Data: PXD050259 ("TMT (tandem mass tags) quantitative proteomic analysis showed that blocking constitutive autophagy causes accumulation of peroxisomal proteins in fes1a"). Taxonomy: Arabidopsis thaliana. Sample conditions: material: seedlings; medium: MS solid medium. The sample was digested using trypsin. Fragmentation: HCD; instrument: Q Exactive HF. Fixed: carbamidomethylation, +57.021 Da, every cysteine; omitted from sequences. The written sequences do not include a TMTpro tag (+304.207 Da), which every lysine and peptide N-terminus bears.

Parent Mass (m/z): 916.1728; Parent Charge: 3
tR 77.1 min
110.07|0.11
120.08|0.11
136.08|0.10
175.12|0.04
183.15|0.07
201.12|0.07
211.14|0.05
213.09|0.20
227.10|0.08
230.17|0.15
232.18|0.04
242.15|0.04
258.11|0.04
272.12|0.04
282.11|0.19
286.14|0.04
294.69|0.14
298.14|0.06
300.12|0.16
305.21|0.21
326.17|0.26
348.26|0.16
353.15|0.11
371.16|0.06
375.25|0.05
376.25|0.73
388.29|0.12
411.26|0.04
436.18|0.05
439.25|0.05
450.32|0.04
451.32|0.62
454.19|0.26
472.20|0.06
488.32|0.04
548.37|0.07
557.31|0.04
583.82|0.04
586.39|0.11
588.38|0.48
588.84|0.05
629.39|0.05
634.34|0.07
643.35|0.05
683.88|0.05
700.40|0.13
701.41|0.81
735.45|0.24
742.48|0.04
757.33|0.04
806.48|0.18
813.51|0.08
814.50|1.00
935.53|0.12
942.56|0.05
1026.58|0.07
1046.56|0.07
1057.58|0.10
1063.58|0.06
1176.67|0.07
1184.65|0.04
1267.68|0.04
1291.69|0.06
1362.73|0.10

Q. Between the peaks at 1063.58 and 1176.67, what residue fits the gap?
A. Difference 113.09, in line with leucine or isoleucine (L/I) (residue mass 113.08).

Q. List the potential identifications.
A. APLDLPDSATVADLQEAFHK [secure]

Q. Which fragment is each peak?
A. 814.50 = b5, 701.41 = b4, 376.25 = b1, 451.32 = y1, 588.38 = y2, 326.17 = internal PLD, 735.45 = y3, 305.21 = cleaved tag, 213.09 = internal PD, 282.11 = internal PDS-H2O, 806.48 = y4, 300.12 = internal PDS, 348.26 = a1, 294.69 = y2²⁺, 935.53 = y5, 586.39 = b3, 120.08 = imm(F), 110.07 = imm(H), 1362.73 = y9, 1026.58 = b7, 201.12 = internal TV, 1176.67 = y7, 1046.56 = y6-NH3, 183.15 = internal PL-CO, 371.16 = internal PDSA, 472.20 = internal PDSAT, 1063.58 = y6, 1291.69 = y8, 439.25 = internal PLDL, 211.14 = internal PL, 588.84 = y7²⁺, 258.11 = internal QE, 1184.65 = b9, 242.15 = internal LQ, 1267.68 = b10-H2O, 286.14 = internal VAD

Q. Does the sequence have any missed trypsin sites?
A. It has none.

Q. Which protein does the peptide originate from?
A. Very-long-chain enoyl-CoA reductase (ECR, Q9M2U2), residues 16 to 35; the same sequence is also encoded elsewhere (other genes: 1).

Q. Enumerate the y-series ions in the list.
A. y1, y2, y3, y4, y5, y6, y7, y8 and y9.